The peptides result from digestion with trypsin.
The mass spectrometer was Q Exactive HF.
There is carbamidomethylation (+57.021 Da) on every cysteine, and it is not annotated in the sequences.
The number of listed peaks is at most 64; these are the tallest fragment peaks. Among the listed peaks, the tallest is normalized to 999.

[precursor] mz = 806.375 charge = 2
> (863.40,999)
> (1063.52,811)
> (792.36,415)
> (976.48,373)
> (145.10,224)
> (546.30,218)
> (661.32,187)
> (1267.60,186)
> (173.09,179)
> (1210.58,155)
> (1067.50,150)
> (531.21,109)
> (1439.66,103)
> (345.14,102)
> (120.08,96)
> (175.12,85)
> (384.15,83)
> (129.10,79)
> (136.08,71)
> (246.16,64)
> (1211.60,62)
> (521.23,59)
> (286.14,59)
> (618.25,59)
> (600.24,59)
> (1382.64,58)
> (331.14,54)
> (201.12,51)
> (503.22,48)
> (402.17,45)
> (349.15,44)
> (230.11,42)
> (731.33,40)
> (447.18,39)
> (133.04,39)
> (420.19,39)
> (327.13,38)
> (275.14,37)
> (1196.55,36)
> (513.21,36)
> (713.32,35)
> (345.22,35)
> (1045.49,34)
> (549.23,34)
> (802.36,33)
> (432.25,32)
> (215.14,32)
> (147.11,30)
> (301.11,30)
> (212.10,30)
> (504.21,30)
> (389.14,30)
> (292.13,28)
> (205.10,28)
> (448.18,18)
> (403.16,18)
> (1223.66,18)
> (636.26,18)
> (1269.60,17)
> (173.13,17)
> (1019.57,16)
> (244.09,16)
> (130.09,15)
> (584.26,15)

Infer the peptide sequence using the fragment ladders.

The precursor appears at m/z 806.375 with charge 2+; its neutral mass is 1610.735 Da.

For the y series, read from the C-terminus and start from water plus a proton (19.018):
y1 175.12: +156.10 = R
y2 246.16: +71.04 = A
y3 345.22: +99.06 = V
y4 432.25: +87.03 = S
y5 546.30: +114.05 = N
y6 661.32: +115.02 = D
y7 792.36: +131.04 = M
y8 863.40: +71.04 = A
y9 976.48: +113.08 = L/I
y10 1063.52: +87.04 = S
y11 1210.58: +147.06 = F
y12 1267.60: +57.02 = G
y13 1382.64: +115.04 = D
y14 1439.66: +57.02 = G
The last y ion falls 172.08 short of MH+, which corresponds to a mass that would fit A + T

Starting from a proton (1.007), the b series reads from the N-terminus:
b2 173.09: +172.08 = a mass that would fit A + T
b3 230.11: +57.02 = G
b4 345.14: +115.03 = D
b5 402.17: +57.03 = G
b6 549.23: +147.06 = F
b7 636.26: +87.03 = S

Putting the steps together: <172.08>GDGFSLAMDNSVAR. This is not a full sequence. Mass does not tell L from I, so L stands for either.

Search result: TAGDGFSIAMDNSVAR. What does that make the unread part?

TA weighs 172.085, for the gap of 172.08.
The whole peptide comes to 1610.736 Da, against 1610.735 measured.

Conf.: high, 99%
Annotated peaks:
* 175.12 = y1
* 246.16 = y2
* 345.22 = y3
* 432.25 = y4
* 546.30 = y5
* 661.32 = y6
* 792.36 = y7
* 863.40 = y8
* 976.48 = y9
* 1063.52 = y10
* 1210.58 = y11
* 1267.60 = y12
* 1382.64 = y13
* 1439.66 = y14
* 173.09 = b2
* 230.11 = b3
* 345.14 = b4
* 402.17 = b5
* 549.23 = b6
* 636.26 = b7
* 212.10 = b3-H2O
* 327.13 = b4-H2O
* 384.15 = b5-H2O
* 531.21 = b6-H2O
* 618.25 = b7-H2O
* 731.33 = b8-H2O
* 802.36 = b9-H2O
* 145.10 = a2
* 521.23 = a6
* 173.13 = int. SI-CO
* 201.12 = int. SI
* 205.10 = int. GF
* 244.09 = int. AGD
* 292.13 = int. GFS
* 301.11 = int. AGDG
* 120.08 = imm F